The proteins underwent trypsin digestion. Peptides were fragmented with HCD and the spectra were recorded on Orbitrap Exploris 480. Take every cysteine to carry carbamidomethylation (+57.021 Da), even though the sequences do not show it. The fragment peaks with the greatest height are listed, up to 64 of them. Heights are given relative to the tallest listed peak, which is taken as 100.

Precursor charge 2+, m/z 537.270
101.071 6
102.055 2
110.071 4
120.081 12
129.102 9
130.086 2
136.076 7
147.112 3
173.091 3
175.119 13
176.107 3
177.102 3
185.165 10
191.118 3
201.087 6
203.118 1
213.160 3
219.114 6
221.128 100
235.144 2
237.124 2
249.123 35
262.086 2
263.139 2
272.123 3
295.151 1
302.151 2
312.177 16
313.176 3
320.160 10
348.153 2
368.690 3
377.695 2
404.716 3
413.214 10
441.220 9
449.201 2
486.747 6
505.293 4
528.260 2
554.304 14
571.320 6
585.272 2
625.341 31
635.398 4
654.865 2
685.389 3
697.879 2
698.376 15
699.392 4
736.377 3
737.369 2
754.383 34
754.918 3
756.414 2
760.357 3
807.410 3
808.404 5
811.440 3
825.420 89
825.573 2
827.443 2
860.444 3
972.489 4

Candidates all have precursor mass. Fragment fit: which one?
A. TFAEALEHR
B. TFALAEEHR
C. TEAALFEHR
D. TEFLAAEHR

TFAEALEHR, listed as A. b and y ions that find a matching peak: 15 for A, 11 for B, 5 for C and 5 for D.

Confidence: confident
Ion assignments:
175.119	y1
312.177	y2
441.220	y3
554.304	y4
625.341	y5
313.176	y5++
754.383	y6
377.695	y6++
825.420	y7
413.214	y7++
972.489	y8
486.747	y8++
249.123	b2
320.160	b3
449.201	b4
295.151	y2-NH3
736.377	y6-H2O
368.690	y6-H2O++
807.410	y7-H2O
302.151	b3-H2O
221.128	a2
173.091	AE-CO internal
191.118	FA-CO internal
201.087	AE internal
219.114	FA internal
272.123	AEA internal
348.153	FAE internal
102.055	imm(E)
110.071	imm(H)
120.081	imm(F)